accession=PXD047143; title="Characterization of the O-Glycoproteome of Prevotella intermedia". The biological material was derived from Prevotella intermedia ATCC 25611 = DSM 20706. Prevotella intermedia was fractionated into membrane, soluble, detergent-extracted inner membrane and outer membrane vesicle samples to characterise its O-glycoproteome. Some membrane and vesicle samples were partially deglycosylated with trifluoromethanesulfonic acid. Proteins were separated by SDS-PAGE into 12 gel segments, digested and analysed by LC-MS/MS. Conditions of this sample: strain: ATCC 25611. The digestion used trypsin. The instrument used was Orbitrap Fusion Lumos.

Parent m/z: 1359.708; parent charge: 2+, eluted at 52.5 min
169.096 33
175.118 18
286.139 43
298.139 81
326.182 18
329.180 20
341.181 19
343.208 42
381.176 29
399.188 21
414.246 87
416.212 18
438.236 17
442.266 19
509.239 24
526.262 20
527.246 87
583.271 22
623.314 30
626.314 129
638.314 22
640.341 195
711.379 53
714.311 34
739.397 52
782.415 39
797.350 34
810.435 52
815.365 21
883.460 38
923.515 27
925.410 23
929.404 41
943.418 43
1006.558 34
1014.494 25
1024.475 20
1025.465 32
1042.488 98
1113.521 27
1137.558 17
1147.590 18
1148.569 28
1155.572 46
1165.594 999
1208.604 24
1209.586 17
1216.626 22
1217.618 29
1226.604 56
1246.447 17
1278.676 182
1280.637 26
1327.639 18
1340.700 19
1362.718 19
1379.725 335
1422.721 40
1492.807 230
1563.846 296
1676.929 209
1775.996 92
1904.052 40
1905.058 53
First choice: IGDMPAETQVLALTIPANTAAPEAPAR (0.99)
Modified residues: none
Calculated mass: 2717.4058 Da
Matched intensity: 89%
Backbone bonds with an ion: 17 of 26
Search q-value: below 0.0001
Stretches of unproven order: I1-D3, M4-E7, P16-N18, P22-E23, P25-A26
Ion assignments:
169.096: int(PA)
175.118: y1
286.139: b3
298.139: int(PAE)
326.182: y3-NH3
329.180: int(TQV)
341.181: int(TAAP)
343.208: y3
399.188: int(PAET)
414.246: y4
442.266: int(TQVL)
526.262: y5-NH3
527.246: int(PAETQ)
623.314: y6-NH3
626.314: int(PAETQV)
640.341: y6
711.379: y7
714.311: b7
782.415: y8
797.350: b8-H2O
815.365: b8
883.460: y9
925.410: b9-H2O
943.418: b9
1014.494: a10
1024.475: b10-H2O
1025.465: b10-NH3
1042.488: b10
1137.558: b11-H2O
1147.590: y12-H2O
1148.569: y12-NH3
1155.572: b11
1165.594: y12
1208.604: b12-H2O
1209.586: b12-NH3
1226.604: b12
1278.676: y13
1379.725: y14
1422.721: b14-H2O
1492.807: y15
1563.846: y16
1676.929: y17
1775.996: y18
1904.052: y19
1905.058: y19 isotope